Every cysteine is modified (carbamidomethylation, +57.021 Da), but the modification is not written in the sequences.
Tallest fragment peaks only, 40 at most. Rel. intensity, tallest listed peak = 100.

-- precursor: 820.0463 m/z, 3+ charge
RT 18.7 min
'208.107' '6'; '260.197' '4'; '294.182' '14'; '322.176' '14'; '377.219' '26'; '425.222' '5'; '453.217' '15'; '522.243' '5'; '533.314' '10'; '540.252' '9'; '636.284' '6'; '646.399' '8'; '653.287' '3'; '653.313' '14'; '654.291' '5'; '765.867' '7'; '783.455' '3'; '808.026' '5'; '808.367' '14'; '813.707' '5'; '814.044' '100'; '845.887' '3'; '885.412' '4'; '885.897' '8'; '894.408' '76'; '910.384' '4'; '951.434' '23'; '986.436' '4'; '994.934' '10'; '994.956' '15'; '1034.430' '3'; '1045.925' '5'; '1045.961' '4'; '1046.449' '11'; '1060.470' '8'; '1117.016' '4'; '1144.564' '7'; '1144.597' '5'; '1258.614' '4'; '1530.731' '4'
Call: QPIMSNPCGTNNGGCSHLCLIK [99%]
Modifications: only the fixed ones
Formula: C99H164N32O33S4
Calculated mass: 2457.1021 Da
Mass error: +6.1 ppm
Explained intensity: 75%
Cleavages seen: 13 of 21
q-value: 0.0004
Residues whose order the peaks leave open: Q1-P2, G9-N11, G13-S16, C19-L20, I21-K22
Annotation: 260.197 [y2]; 533.314 [y4]; 646.399 [y5]; 783.455 [y6]; 1144.564 [y10]; 1258.614 [y11]; 1530.731 [y14]; 765.867 [y14^2]; 845.887 [y15^2]; 894.408 [y16^2]; 951.434 [y17^2]; 994.934 [y18^2]; 1060.470 [y19^2]; 1117.016 [y20^2]; 885.412 [y16-18^2]; 885.897 [y16-17^2]; 986.436 [y18-17^2]; 208.107 [b2-18]; 322.176 [b3-17]; 453.217 [b4-17]; 540.252 [b5-17]; 653.313 [b6-18]; 654.291 [b6-17]; 910.384 [b8-18]; 1034.430 [b19-18^2]; 814.044 [parent-18^3]

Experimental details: The analysed material came from Rattus rattus. Digestion was done with trypsin. Acquired on TripleTOF 5600.